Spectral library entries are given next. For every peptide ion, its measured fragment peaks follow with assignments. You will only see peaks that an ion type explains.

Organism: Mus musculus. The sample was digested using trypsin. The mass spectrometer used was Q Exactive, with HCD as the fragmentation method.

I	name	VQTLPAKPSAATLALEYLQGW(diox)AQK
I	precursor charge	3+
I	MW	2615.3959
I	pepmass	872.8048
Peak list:
129.102 | 0.491 y1-H2O
130.086 | 0.176 y1-NH3
136.076 | 0.185 imm(Y)
147.113 | 0.167 y1
185.129 | 0.193 internal LA
211.107 | 0.174 b2-NH3
228.134 | 0.932 b2
243.135 | 0.250 internal LE
258.145 | 0.231 y2-NH3
275.171 | 0.164 y2
297.191 | 0.448 internal PAK
311.170 | 0.445 b3-H2O
329.182 | 0.662 b3
346.208 | 0.320 y3
424.256 | 0.391 b4-H2O
442.264 | 0.386 b4
547.252 | 0.179 y4-NH3
564.274 | 0.280 y4
574.325 | 0.364 b12-H2O^2
583.330 | 0.157 b12^2
583.836 | 0.159 b12^2 13C
621.298 | 1.000 y5
630.865 | 0.468 b13-H2O^2
675.389 | 0.317 b14^2
732.334 | 0.380 y6-NH3
749.354 | 0.489 y6
862.438 | 0.612 y7
1025.502 | 0.685 y8
1147.635 | 0.264 b12-H2O
1154.541 | 0.468 y9
1338.647 | 0.173 y11
$$$$
Assignment confidence: 90%